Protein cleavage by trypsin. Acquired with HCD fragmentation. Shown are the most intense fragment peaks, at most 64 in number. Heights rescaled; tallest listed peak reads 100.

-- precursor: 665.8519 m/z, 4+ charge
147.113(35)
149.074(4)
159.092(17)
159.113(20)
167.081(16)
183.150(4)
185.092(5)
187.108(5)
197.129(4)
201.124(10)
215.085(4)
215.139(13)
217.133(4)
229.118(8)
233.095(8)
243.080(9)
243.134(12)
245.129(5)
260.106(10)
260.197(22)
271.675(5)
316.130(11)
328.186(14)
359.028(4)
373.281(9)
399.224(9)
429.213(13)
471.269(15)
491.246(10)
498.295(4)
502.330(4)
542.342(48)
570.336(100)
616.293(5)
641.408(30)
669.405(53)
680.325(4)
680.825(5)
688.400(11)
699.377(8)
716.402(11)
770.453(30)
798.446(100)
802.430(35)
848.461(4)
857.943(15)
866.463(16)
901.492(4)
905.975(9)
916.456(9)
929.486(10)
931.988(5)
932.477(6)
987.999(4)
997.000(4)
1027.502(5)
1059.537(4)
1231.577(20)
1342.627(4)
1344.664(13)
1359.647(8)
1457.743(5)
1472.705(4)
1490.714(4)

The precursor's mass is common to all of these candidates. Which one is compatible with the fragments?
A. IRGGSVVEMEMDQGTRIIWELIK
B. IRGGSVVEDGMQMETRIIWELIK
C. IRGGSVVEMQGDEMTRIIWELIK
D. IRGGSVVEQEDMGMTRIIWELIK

Answer: C
Matched b and y ions by option: 12 for A, 12 for B, 14 for C and 10 for D.

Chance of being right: 0.99
Fragment ions: b6 = 570.336, b8 = 798.446, b7 = 669.405, a6 = 542.342, y1 = 147.113, y13++ = 802.430, a8 = 770.453, a7 = 641.408, y2 = 260.197, internal SV-CO = 159.113, imm(W) = 159.092, y14++ = 866.463, b5 = 471.269, y14-NH3++ = 857.943, internal VVE = 328.186, internal EL-CO = 215.139, internal IWE = 429.213, internal EL = 243.134, y5 = 688.400, y11++ = 716.402, internal WE = 316.130, internal MQ = 260.106, b9 = 929.486, internal VE-CO = 201.124, y3 = 373.281, internal VE = 229.118, internal MT = 233.095, internal SV = 187.108, y15++ = 931.988, internal MT-H2O = 215.085, y4 = 502.330, a9 = 901.492, y16-NH3++ = 987.999